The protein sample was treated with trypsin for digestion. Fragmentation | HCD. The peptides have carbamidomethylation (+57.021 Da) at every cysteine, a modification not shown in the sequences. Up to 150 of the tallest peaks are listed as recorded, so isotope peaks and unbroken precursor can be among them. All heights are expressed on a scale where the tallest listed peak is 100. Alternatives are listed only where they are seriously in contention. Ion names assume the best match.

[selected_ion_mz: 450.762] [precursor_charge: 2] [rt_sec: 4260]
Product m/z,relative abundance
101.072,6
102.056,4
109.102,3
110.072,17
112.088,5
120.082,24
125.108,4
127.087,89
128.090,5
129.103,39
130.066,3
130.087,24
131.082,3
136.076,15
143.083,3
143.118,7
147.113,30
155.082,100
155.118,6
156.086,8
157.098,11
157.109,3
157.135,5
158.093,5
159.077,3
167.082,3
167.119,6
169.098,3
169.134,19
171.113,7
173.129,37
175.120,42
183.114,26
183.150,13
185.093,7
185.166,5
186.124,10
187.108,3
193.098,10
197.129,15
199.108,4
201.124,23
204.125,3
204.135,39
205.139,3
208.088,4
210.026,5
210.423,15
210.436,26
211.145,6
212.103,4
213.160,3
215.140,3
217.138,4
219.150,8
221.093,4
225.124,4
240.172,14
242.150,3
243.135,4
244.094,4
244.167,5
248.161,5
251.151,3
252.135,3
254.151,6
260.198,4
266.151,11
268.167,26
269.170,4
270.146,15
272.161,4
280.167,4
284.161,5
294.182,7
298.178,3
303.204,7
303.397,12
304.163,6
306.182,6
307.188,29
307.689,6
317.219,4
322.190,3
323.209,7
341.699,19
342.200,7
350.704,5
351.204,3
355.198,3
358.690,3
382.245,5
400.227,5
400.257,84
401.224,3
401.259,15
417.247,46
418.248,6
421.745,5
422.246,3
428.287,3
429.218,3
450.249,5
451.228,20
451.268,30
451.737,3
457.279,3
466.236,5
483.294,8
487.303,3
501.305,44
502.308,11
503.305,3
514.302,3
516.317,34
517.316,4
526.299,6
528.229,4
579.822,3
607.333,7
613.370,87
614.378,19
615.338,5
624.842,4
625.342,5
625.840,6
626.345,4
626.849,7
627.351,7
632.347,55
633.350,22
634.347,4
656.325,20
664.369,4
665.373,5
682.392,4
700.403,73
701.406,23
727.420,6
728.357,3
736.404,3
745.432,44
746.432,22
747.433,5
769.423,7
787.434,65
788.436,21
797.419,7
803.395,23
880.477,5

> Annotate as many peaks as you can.
175.120: y(1) +R
304.163: y(2) +E
417.247: y(3) +L
516.317: y(4) +V
613.370: y(5) +P
307.188: y(5) 2+
700.403: y(6) +S
350.704: y(6) 2+
787.434: y(7) +S
201.124: b(2) +LS
157.109: y(1)-H2O
158.093: y(1)-NH3
682.392: y(6)-H2O
341.699: y(6)-H2O 2+
769.423: y(7)-H2O
183.114: b(2)-H2O
270.146: b(3)-H2O
173.129: a(2)
266.151: int(SPV-H2O)
284.161: int(SPV)
102.056: imm(E)
112.088: imm(R-NH3)
307.689: y(5) 2+ M+1
342.200: y(6)-H2O 2+ M+1
351.204: y(6) 2+ M+1
418.248: y(3) M+1
517.316: y(4) M+1
614.378: y(5) M+1
701.406: y(6) M+1
788.436: y(7) M+1

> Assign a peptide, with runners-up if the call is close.
LSSPVLER [0.99]

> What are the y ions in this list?
y1, y2, y3, y4, y5, y6 and y7.

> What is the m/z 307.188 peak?
At m/z 307.188: y(5) 2+, corresponding to the last 5 residues (PVLER), charge 2+.

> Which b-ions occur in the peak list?
b2.